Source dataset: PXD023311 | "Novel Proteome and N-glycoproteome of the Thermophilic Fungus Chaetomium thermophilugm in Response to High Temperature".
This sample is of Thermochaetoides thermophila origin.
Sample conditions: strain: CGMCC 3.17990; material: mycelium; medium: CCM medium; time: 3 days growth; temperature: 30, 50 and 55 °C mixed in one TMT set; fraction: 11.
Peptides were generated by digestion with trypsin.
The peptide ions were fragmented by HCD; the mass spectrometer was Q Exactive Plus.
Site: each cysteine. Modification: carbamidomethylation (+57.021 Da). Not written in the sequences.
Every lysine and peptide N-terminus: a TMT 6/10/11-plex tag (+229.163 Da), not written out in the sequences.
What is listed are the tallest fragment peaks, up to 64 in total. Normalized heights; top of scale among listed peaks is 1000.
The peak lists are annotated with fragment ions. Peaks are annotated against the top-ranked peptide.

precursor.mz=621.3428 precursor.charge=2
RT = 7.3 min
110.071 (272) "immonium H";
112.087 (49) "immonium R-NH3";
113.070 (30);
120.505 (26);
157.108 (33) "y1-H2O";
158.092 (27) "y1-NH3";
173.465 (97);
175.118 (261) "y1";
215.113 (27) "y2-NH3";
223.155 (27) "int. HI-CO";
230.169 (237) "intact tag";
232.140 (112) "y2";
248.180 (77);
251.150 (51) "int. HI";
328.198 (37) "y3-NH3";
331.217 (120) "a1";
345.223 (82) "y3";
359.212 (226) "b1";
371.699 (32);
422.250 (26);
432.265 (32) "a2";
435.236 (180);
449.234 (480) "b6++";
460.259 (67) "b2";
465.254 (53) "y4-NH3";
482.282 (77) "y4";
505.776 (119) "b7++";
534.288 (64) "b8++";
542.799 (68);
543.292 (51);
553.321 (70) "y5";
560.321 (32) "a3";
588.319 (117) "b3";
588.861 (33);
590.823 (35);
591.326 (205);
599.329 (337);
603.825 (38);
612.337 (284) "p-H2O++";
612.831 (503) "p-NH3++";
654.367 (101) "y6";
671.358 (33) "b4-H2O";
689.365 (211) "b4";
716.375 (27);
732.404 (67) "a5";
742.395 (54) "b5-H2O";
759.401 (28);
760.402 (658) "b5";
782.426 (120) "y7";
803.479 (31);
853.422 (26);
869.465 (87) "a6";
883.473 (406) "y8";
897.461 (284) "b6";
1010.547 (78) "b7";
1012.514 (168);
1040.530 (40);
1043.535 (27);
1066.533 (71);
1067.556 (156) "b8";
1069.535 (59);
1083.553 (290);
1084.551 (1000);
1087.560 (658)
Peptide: ETQTAHIGR [confident]
PTMs: only the fixed ones; Calculated mass: 1240.6727 Da; Matched intensity: 61%; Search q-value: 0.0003; From protein: Uncharacterized protein (CTHT_0053670, G0SBI2); Position in protein: 71-79; Protein's organism: Chaetomium thermophilum; Neutral mass: 1240.671 Da